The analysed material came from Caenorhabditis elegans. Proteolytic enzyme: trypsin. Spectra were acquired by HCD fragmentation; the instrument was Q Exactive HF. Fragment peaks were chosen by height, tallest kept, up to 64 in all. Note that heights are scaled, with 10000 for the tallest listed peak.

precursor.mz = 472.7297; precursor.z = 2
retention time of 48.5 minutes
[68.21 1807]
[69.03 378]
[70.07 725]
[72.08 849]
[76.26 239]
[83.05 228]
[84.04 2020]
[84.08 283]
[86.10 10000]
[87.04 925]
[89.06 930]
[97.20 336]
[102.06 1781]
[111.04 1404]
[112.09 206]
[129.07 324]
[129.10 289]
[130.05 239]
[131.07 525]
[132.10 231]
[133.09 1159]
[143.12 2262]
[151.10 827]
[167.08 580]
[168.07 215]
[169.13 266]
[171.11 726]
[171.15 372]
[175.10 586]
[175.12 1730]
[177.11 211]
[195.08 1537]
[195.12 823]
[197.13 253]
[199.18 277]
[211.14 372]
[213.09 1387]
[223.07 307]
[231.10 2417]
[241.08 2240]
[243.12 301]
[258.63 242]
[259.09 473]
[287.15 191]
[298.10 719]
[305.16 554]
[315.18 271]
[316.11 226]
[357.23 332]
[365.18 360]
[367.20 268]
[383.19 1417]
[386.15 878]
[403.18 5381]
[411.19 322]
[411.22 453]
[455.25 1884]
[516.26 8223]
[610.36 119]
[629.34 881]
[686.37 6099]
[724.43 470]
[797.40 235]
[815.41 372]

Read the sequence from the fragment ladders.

At charge 2+, a precursor m/z of 472.7297 gives a neutral mass of 943.445 Da.

Stepping through the y ions from the C-terminus, beginning from water plus a proton (19.018):
y1 175.12: +156.10 = R
y2 403.18: +228.06 = C(+125.05)
y3 516.26: +113.08 = L/I
y4 629.34: +113.08 = L/I
y5 686.37: +57.03 = G
y6 815.41: +129.04 = E
MH+ exceeds the last y ion by 129.04, corresponding to E

Start at 1.007 (a proton) and follow the b series from the N-terminus:
b2 259.09: +258.08 = maybe E + E
b3 316.11: +57.02 = G

The match is the peptide EEGLIC(+125.05)R. Its calculated mass is 943.443 Da. Note that the steps do not separate L from I.

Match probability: 99%
Ion assignments: {"imm E-H2O": 84.04, "imm L/I": 86.10, "a1+": 102.06, "imm R-NH3": 112.09, "int. GL-CO": 143.12, "int. GL": 171.11, "y1+": 175.12, "a2+": 231.10, "b2-H2O+": 241.08, "b2+": 259.09, "b3-H2O+": 298.10, "y4++": 315.18, "b3+": 316.11, "y2-NH3+": 386.15, "y2+": 403.18, "b4-H2O+": 411.19, "y3+": 516.26, "y4+": 629.34, "y5+": 686.37, "y6-H2O+": 797.40, "y6+": 815.41}